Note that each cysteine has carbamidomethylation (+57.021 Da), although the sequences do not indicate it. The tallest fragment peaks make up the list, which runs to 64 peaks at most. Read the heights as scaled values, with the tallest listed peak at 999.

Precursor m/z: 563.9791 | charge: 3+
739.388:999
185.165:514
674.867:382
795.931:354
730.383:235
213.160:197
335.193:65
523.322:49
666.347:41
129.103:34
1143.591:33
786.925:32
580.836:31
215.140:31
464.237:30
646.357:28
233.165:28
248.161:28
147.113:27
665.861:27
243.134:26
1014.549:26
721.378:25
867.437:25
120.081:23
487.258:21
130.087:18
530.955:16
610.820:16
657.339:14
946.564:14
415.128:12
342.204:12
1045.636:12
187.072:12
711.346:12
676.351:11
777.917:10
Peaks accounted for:
y1-H2O 129.103
y1-NH3 130.087
y1 147.113
a2 185.165
int. EG 187.072
b2 213.160
int. LE-CO 215.140
int. LE 243.134
y2 248.161
y3 335.193
b3 342.204
y4 464.237
y9 2+ 523.322
y14 3+ 530.955
y10 2+ 580.836
y11 2+ 646.357
y12-H2O 2+ 665.861
y12-NH3 2+ 666.347
y12 2+ 674.867
y13-H2O 2+ 730.383
y13 2+ 739.388
y14-H2O 2+ 786.925
y14 2+ 795.931
y8 946.564
y9 1045.636
Peptide: VLEGMDVVRKVESTK [99%]
Formula: C72H128N20O24S | Calculated mass: 1688.9131 Da | Precursor mass error: +1.4 ppm | Explained intensity: 93% | From protein: Peptidyl-prolyl cis-trans isomerase B (Ppib, P24369) | Position in protein: 172-186 | Species: Mus musculus | Observed mass: 1688.915 Da | Residues whose order the peaks leave open: V8-V11

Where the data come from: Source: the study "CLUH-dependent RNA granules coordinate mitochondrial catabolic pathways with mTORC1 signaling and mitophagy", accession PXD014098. organism=Mus musculus. For digestion, trypsin was used. The mass spectrometer used was Q Exactive, with HCD as the fragmentation method.